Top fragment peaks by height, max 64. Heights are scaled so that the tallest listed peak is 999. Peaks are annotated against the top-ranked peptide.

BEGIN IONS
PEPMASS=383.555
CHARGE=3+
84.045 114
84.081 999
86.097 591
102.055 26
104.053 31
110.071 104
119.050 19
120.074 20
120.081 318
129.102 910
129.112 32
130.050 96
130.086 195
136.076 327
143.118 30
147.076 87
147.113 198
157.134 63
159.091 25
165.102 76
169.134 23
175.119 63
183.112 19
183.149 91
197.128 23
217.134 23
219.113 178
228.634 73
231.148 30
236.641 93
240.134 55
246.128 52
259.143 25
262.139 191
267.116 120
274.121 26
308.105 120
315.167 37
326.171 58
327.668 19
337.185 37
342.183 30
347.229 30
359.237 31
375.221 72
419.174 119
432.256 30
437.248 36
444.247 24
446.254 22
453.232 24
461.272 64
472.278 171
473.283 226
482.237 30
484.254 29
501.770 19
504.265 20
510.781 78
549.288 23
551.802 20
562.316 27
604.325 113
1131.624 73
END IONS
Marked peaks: 147.113 = y1; 262.139 = y2; 375.221 = y3; 472.278 = y4; 236.641 = y4^2; 437.248 = y7^2; 510.781 = y8^2; 549.288 = b4; 501.770 = b8^2; 129.102 = y1-H2O; 130.086 = y1-NH3; 259.143 = b2-NH3; 419.174 = b3-NH3; 326.171 = int. PID; 84.081 = imm(K-NH3); 86.097 = imm(L/I); 120.081 = imm(F)
Rank 1: KFC[Carbamidomethyl]IKPIDK [almost certain]
Theoretical neutral mass: 1147.6424 Da
Matched intensity: 59%
Backbone bonds with an ion: 7 of 8
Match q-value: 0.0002
Neutral mass: 1147.643 Da
Stretches of unproven order: C3-I4

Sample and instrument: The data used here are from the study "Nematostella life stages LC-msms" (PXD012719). The sample was taken from Nematostella vectensis. Protease for the digest: trypsin. Spectra from Q Exactive. Where isotope peaks gave a fragment's charge, it was converted to its singly charged m/z.